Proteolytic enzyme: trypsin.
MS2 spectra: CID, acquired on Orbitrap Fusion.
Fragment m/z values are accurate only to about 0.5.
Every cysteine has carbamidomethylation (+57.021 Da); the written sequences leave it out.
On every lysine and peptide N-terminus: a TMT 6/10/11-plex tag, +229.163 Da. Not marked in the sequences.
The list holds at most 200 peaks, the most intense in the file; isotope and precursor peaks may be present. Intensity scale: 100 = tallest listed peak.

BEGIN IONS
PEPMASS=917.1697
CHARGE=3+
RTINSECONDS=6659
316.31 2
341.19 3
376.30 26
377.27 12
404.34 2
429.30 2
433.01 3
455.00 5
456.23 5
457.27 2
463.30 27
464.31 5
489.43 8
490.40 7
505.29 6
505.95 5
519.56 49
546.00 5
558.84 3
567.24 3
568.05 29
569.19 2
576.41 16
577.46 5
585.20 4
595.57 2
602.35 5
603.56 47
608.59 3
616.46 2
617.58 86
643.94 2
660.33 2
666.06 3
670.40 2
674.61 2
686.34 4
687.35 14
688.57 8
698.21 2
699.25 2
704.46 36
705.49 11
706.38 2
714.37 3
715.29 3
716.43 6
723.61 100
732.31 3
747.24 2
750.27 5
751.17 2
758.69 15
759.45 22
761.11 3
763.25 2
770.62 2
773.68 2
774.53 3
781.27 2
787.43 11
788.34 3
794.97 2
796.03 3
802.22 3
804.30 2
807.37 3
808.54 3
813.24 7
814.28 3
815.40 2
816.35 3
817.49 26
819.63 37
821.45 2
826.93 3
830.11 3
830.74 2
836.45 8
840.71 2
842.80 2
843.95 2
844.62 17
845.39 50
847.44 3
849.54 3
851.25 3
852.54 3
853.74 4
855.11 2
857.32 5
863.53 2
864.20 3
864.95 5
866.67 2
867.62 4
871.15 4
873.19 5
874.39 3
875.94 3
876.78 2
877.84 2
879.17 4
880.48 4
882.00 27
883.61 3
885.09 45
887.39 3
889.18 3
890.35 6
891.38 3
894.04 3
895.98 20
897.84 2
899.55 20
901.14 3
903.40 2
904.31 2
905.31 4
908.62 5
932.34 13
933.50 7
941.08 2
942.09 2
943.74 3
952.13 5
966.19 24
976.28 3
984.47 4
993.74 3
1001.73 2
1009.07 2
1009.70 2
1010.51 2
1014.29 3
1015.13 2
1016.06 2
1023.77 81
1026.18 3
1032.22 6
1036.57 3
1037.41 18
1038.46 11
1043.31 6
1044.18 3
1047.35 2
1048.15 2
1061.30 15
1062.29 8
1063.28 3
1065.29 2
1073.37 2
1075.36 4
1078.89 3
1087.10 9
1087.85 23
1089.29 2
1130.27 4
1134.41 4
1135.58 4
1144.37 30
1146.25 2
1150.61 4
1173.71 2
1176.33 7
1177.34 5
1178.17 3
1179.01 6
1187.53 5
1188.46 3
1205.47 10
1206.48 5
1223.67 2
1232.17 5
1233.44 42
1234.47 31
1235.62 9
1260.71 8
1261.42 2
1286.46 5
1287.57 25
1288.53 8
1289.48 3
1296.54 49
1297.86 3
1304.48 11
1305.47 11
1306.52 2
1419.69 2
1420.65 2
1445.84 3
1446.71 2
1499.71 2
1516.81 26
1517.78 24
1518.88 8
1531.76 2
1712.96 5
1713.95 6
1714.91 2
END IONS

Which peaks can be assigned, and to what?
723.61 b9++, 617.58 b7++, 1023.77 b14++, 845.39 b11++, 519.56 b5++, 819.63 y5, 704.46 y4, 1144.37 b16++, 568.05 b6++, 463.30 y2, 1516.81 y11, 376.30 y1, 966.19 b13++, 1517.78 y11 iso1, 1087.85 b15++, 576.41 y3, 687.35 y4-NH3, 705.49 y4 iso1, 787.43 b10++, 1713.95 y13 iso1, 464.31 y2 iso1, 1232.17 y17++, 1712.96 y13, 908.62 b4, 577.46 y3 iso1, 1150.61 y16++, 1445.84 b9, 1446.71 b9 iso1, 1419.69 y10, 1420.65 y10 iso1

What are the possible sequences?
GYKTEPVPDQDELDQLSK
Confidence: firm

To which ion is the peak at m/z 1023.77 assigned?
Identity of m/z 1023.77: b14++ - the first 14 residues (GYKTEPVPDQDELD), charge 2+.